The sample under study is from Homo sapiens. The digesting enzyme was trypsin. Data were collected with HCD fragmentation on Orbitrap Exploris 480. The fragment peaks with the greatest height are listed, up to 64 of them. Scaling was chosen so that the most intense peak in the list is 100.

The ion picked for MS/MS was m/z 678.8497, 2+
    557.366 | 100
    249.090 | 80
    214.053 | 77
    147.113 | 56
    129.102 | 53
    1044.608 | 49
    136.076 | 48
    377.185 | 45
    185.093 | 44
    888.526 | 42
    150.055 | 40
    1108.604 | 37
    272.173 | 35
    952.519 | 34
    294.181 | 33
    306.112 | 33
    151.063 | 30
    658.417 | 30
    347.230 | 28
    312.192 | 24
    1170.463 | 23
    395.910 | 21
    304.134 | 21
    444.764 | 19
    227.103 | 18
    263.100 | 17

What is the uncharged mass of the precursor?
Result 1355.685 Da; calc: (m/z − 1.00728) × 2.

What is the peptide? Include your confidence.
TM(+15.99)GVM(+15.99)FTPLTVK
P(correct): 99%

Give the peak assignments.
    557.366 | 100 [y5]
    249.090 | 80 [b2]
    214.053 | 77 [unknown]
    147.113 | 56 [y1]
    129.102 | 53 [y1-H2O]
    1044.608 | 49 [y10-CH4SO]
    136.076 | 48 [unknown]
    377.185 | 45 [unknown]
    185.093 | 44 [b2-CH4SO]
    888.526 | 42 [y8-CH4SO]
    150.055 | 40 [unknown]
    1108.604 | 37 [y10]
    272.173 | 35 [unknown]
    952.519 | 34 [y8]
    294.181 | 33 [internal TPL-H2O]
    306.112 | 33 [b3]
    151.063 | 30 [unknown]
    658.417 | 30 [y6]
    347.230 | 28 [y3]
    312.192 | 24 [internal TPL]
    1170.463 | 23 [unknown]
    395.910 | 21 [unknown]
    304.134 | 21 [internal M(+15.99)GV]
    444.764 | 19 [unknown]
    227.103 | 18 [unknown]
    263.100 | 17 [unknown]

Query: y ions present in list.
y1, y3, y5, y6, y8 and y10.

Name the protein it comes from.
Eukaryotic translation initiation factor 3 subunit F (EIF3F, O00303), residues 227 to 238.

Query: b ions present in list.
b2 and b3.